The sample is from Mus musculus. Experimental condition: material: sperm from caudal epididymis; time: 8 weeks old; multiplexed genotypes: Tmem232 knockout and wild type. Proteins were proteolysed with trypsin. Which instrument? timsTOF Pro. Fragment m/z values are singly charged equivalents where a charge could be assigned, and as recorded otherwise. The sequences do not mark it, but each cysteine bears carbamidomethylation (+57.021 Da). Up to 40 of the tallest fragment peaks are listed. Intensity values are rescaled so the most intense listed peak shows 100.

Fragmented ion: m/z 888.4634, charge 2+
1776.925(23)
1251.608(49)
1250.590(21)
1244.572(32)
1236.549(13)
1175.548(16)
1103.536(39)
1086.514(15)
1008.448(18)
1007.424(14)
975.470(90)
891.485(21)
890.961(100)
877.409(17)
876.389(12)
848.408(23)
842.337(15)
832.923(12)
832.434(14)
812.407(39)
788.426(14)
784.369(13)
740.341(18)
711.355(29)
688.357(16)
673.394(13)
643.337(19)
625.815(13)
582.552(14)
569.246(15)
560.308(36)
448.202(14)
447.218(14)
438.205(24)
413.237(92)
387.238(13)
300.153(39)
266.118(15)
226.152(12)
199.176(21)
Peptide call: IIADIFQYTAQHMPK (0.90)
Calculated mass: 1774.9076 Da
Precursor mass error: +2.6 ppm
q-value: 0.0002
Protein: Methylmalonyl-CoA mutase, mitochondrial (Mmut, P16332)
Residues: 239-253
Species: Mus musculus
Precursor neutral mass: 1774.912 Da
Order not fixed by the main ion series: I1-D4, A10-K15
Ion assignments: y6 at 711.355; y7 at 812.407; y8 at 975.470; y9 at 1103.536; y10 at 1250.590; y10^2 at 625.815; b4 at 413.237; b6 at 673.394; y9-NH3 at 1086.514; int. IAD at 300.153; int. TAQH at 438.205